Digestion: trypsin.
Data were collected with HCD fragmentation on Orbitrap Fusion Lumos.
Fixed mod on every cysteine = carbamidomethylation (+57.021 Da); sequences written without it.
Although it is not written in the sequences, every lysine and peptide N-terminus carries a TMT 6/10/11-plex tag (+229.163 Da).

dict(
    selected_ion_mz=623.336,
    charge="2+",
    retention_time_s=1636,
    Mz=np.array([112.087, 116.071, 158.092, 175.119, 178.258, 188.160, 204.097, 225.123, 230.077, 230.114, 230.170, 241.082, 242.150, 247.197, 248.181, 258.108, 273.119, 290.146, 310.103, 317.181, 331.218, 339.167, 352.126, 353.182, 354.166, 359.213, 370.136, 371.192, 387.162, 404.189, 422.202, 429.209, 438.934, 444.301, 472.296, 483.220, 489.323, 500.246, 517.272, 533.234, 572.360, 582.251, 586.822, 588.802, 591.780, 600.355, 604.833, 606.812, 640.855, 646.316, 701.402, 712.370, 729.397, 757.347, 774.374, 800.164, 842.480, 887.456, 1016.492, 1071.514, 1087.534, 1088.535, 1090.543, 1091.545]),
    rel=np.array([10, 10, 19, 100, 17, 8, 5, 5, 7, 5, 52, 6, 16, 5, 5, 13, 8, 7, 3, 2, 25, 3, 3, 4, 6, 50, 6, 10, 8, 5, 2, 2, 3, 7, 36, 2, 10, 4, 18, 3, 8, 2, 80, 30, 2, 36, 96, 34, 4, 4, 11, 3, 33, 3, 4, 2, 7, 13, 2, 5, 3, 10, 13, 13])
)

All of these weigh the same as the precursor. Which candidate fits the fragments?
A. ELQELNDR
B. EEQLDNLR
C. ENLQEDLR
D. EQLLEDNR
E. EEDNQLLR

Answer: A, ELQELNDR. How many b and y ions does each candidate match? 12 for A, 5 for B, 3 for C, 8 for D and 3 for E.

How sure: very strong
Fragment matches:
112.087,imm R-NH3
158.092,y1-NH3
175.119,y1
230.077,internal-ND
230.114,internal-QE-CO
230.170,cleaved tag
242.150,internal-LQ
258.108,internal-QE
273.119,y2-NH3
290.146,y2
331.218,a1
353.182,internal-LQE-H2O
359.213,b1
371.192,internal-LQE
387.162,y3-NH3
404.189,y3
444.301,a2
472.296,b2
500.246,y4-NH3
517.272,y4
572.360,a3
600.355,b3
646.316,y5
701.402,a4
712.370,b4-NH3
729.397,b4
757.347,y6-NH3
774.374,y6
842.480,b5
887.456,y7